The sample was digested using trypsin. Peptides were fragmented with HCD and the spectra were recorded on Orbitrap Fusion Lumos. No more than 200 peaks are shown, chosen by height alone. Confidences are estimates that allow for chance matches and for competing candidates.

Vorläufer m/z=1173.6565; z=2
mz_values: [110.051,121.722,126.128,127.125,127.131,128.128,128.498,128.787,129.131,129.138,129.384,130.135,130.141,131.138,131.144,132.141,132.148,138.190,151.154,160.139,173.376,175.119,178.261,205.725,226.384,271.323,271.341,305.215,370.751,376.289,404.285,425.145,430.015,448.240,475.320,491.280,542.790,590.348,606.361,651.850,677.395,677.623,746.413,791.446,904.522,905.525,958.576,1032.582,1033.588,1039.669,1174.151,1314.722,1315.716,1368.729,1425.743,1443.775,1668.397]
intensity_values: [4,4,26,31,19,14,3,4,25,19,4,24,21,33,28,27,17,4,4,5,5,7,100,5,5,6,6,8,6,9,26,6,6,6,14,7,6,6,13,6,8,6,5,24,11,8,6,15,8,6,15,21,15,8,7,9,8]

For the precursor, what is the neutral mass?
2345.298 Da [(m/z − 1.00728) × 2].

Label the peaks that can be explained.
175.119 y1 | 746.413 y8 | 958.576 y10 | 1314.722 y13 | 404.285 b1 | 475.320 b2 | 606.361 b3 | 677.395 b4 | 791.446 b5 | 904.522 b6 | 1032.582 b7 | 1425.743 y14-NH3 | 376.289 a1 | 305.215 intact tag | 126.128 reporter ion | 127.125 reporter ion | 127.131 reporter ion | 128.128 reporter ion | 129.131 reporter ion | 129.138 reporter ion | 130.135 reporter ion | 130.141 reporter ion | 131.138 reporter ion | 131.144 reporter ion | 132.141 reporter ion | 132.148 reporter ion | 905.525 b6 M+1 | 1033.588 b7 M+1 | 1315.716 y13 M+1

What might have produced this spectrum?
- (tmtpro)-VAMANIQPQMLVAGATSIAR [almost certain]

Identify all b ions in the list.
b1, b2, b3, b4, b5, b6 and b7.

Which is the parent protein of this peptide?
Vinculin (Vcl, Q64727), residues 739 to 758.

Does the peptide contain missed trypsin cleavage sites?
The peptide contains none.

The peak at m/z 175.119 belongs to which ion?
It is y1 at m/z 175.119: the last residue (R), charge 1+.